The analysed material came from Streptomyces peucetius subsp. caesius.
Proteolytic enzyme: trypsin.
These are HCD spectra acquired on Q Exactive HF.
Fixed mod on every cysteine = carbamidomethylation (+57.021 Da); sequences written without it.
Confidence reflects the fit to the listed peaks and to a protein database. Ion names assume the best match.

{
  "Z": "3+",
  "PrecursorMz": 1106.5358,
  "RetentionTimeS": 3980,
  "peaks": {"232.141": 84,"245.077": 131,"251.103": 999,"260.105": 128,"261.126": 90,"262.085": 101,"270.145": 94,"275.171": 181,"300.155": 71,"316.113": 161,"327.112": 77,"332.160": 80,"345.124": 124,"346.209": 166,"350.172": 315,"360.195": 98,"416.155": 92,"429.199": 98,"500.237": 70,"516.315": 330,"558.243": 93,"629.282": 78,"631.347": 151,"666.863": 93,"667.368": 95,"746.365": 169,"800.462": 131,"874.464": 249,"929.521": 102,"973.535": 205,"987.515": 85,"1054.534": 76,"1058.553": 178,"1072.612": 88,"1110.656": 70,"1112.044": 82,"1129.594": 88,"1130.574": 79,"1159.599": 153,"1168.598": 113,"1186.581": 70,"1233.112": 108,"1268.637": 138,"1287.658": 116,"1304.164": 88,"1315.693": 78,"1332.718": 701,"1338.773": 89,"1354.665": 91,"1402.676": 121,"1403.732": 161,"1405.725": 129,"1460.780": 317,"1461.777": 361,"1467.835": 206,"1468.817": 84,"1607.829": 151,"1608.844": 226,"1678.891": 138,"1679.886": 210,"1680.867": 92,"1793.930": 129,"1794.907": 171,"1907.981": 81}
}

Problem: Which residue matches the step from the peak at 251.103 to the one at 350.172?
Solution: With a residue mass of 99.068, valine (V) matches the gap of 99.069.

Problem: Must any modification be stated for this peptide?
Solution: None to report.

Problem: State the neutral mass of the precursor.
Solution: It comes to 3316.586 Da, via (m/z − 1.00728) × 3.

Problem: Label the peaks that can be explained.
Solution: int. DE 245.077, b2 251.103, int. VC 260.105, int. PY 261.126, int. CT 262.085, y3 275.171, int. ALD 300.155, int. DEA 316.113, b3-H2O 332.160, y4 346.209, b3 350.172, int. PYV 360.195, int. AEID 429.199, y6 516.315, y7 631.347, y13(2+) 666.863, y13(2+) M+1 667.368, y8 746.365, y9 874.464, y10 973.535, y11 1072.612, y13-NH3 1315.693, y13 1332.718, y15 1460.780, y15 M+1 1461.777, y17 1678.891, y17 M+1 1679.886, y18 1793.930

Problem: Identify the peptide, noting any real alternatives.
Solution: SYVCTTAAEIDEALDAFGAPYVVKDDGLAAGK (near certain, 99%)

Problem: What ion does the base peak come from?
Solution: That peak, m/z 251.103, is b2: the first 2 residues (SY), charge 1+.

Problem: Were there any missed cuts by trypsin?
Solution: 1 missed: after K24.

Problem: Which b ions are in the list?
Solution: b2 and b3.

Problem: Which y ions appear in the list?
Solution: y3, y4, y6, y7, y8, y9, y10, y11, y13, y15, y17 and y18.